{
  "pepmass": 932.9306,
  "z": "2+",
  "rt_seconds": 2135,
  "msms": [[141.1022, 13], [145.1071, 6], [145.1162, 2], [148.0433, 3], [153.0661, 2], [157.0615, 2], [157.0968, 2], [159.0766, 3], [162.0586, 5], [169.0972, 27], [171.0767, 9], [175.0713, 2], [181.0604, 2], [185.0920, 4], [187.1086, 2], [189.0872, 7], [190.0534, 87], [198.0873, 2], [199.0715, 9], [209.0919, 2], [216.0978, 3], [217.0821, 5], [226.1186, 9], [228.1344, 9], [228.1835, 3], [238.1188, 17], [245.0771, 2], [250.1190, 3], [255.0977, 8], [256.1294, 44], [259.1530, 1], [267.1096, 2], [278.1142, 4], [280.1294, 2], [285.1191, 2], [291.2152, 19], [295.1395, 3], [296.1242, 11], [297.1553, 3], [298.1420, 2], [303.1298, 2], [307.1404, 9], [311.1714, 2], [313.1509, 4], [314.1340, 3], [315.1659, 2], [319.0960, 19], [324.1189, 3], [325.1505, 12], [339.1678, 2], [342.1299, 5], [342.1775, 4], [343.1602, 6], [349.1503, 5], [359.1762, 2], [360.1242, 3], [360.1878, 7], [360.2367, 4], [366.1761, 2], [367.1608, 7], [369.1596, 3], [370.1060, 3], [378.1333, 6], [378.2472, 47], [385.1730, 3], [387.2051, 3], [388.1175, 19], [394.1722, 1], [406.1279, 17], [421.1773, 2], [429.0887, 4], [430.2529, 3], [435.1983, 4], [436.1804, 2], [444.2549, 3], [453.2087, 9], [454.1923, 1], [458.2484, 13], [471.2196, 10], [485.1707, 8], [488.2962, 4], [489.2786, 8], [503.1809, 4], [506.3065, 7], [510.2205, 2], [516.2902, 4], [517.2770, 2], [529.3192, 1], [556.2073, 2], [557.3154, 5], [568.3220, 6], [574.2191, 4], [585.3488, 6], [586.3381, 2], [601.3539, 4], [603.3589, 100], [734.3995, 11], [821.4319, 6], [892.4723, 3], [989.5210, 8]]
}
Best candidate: (+42.01)-M(+15.99)ESPASSQPASMPQSK(+144.10)
Assignment confidence: very strong
PTMs: acetylation on the N-terminus, oxidation on M1 and an iTRAQ 4-plex tag on K16; Theoretical neutral mass: 1863.8464 Da; Mass error: +0.1 ppm; Cleavages seen: 13 of 15; Species: Homo sapiens; Order not fixed by the main ion series: S6-Q8
Annotation: 141.1022 (PA-CO internal); 157.0615 (SS-H2O internal); 157.0968 (SP-CO internal); 159.0766 (AS internal); 162.0586 (a1); 169.0972 (PA internal); 175.0713 (SS internal); 185.0920 (SP internal); 189.0872 (ES-CO internal); 190.0534 (b1); 198.0873 (SQ-H2O internal); 199.0715 (ES-H2O internal); 216.0978 (SQ internal); 217.0821 (ES internal); 226.1186 (QP internal); 238.1188 (SPA-H2O internal); 255.0977 (b2-CH4SO); 256.1294 (SPA internal); 285.1191 (SSQ-H2O internal); 291.2152 (y1); 295.1395 (SQP-H2O internal); 296.1242 (ESP-H2O internal); 297.1553 (QPA internal); 303.1298 (SSQ internal); 313.1509 (SQP internal); 314.1340 (ESP internal); 319.0960 (b2); 342.1299 (b3-CH4SO); 343.1602 (SPAS internal); 360.2367 (y2-H2O); 378.1333 (a3); 378.2472 (y2); 385.1730 (ESPA internal); 388.1175 (b3-H2O); 406.1279 (b3); 471.2196 (PASSQ internal); 485.1707 (b4-H2O); 488.2962 (y3-H2O); 489.2786 (y3-NH3); 503.1809 (b4); 506.3065 (y3); 510.2205 (b5-CH4SO); 556.2073 (b5-H2O); 574.2191 (b5); 585.3488 (y4-H2O); 586.3381 (y4-NH3); 603.3589 (y4); 734.3995 (y5); 821.4319 (y6); 892.4723 (y7); 989.5210 (y8)

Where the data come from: The specimen is from Homo sapiens. The proteins underwent trypsin digestion. The instrument was LTQ Orbitrap Velos.